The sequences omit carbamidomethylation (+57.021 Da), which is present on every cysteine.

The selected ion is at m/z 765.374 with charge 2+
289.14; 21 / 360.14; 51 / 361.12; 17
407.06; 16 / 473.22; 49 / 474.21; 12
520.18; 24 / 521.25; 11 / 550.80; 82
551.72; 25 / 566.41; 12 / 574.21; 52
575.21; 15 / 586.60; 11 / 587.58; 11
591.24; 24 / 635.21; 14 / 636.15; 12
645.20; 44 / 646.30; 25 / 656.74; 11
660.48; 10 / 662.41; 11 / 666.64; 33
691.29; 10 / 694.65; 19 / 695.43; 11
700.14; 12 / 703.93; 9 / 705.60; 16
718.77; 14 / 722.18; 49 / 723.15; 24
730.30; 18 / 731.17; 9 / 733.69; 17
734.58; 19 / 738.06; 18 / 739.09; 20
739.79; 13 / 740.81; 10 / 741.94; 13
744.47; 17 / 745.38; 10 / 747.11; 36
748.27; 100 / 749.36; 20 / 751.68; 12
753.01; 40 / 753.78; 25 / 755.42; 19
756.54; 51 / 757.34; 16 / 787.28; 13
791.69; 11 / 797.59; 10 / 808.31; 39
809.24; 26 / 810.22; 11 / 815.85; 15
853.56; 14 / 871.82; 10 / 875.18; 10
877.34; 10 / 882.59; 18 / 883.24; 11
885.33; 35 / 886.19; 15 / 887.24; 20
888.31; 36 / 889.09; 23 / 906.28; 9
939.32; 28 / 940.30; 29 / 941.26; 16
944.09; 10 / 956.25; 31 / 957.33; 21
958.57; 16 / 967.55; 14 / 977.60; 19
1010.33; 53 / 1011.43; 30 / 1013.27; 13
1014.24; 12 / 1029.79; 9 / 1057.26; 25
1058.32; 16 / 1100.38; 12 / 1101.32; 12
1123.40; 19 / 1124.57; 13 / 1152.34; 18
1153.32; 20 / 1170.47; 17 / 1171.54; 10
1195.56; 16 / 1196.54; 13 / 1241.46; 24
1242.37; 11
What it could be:
* DSGFIAMYATLANR	0.99
Modified residues: none
Molecular formula: C67H104N18O21S
Theoretical neutral mass: 1528.7344 Da
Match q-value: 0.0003
Measured neutral mass: 1528.733 Da
Assigned peaks: 289.14: y2, 360.14: y3, 473.22: y4, 574.21: y5, 645.20: y6, 808.31: y7, 939.32: y8, 1010.33: y9, 1123.40: y10, 407.06: b4, 520.18: b5, 591.24: b6, 722.18: b7, 885.33: b8, 956.25: b9, 1057.26: b10, 1170.47: b11, 1241.46: b12, 1152.34: b11-H2O, 756.54: precursor-H2O^2+, 361.12: y3 iso1, 474.21: y4 iso1, 521.25: b5 iso1, 575.21: y5 iso1, 723.15: b7 iso1, 809.24: y7 iso1, 886.19: b8 iso1, 957.33: b9 iso1, 1011.43: y9 iso1, 1058.32: b10 iso1, 1124.57: y10 iso1, 1171.54: b11 iso1, 1242.37: b12 iso1

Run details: Digestion enzyme: trypsin. Fragmentation mode: CID. Fragments were measured at unit resolution, so match them within 0.5 m/z.